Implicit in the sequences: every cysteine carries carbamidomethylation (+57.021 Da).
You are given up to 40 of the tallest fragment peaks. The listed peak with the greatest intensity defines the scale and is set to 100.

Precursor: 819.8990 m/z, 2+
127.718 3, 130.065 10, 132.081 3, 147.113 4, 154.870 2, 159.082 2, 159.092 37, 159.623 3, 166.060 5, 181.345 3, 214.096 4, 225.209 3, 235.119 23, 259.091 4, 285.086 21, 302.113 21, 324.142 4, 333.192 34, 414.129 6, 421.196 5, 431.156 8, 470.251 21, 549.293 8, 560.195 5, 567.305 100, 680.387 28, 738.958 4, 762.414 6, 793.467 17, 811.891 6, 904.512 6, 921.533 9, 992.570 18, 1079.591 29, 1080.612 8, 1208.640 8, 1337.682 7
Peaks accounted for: y4 (567.31); imm W (159.09); y2 (333.19); y9 (1079.59); y5 (680.39); int PH (235.12); b2 (302.11); y3 (470.25); y8 (992.57); y6 (793.47); y7 (921.53); b3 (431.16); y10 (1208.64); y4-H2O (549.29); y11 (1337.68); y7-NH3 (904.51); b4 (560.20); int PHW (421.20); int EE (259.09); y1 (147.11)
Assignment: WDEESAQLLPHWK
Reliability: 0.99
Chemical formula: C76H107N19O22
Calculated mass: 1637.7838 Da
Precursor error: -0.2 ppm
Protein match: Protein phosphatase Slingshot homolog 3 (SSH3, Q8TE77)
Position in protein: 381-393
Protein's organism: Homo sapiens
Stretches of unproven order: W1-D2

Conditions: The sample is from Homo sapiens. Precursors were fragmented using HCD.